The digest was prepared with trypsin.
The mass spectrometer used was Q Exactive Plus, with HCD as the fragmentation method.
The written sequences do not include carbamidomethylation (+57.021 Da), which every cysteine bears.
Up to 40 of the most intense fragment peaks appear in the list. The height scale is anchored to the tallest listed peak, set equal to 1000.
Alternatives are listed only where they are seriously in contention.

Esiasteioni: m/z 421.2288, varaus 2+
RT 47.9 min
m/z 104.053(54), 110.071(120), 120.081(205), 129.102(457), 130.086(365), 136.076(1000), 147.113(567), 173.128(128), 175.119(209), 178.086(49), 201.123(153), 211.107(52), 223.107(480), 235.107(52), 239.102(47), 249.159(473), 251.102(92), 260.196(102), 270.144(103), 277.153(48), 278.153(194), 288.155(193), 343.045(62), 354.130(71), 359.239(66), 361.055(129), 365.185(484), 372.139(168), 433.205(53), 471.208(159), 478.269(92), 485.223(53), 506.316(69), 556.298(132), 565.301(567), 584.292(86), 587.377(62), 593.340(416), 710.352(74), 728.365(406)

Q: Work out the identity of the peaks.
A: [(147.113, "y1"), (278.153, "y2"), (365.185, "y3"), (478.269, "y4"), (565.301, "y5"), (728.365, "y6"), (277.153, "b2"), (129.102, "y1-18"), (130.086, "y1-17"), (710.352, "y6-18"), (249.159, "a2"), (173.128, "int SI-28"), (201.123, "int SI"), (223.107, "int YS-28"), (251.102, "int YS"), (270.144, "int SIS-18"), (288.155, "int SIS"), (104.053, "imm M"), (136.076, "imm Y")]

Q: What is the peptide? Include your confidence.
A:
- IYSISMK, 99%

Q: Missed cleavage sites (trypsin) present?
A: None.

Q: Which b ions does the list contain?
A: b2.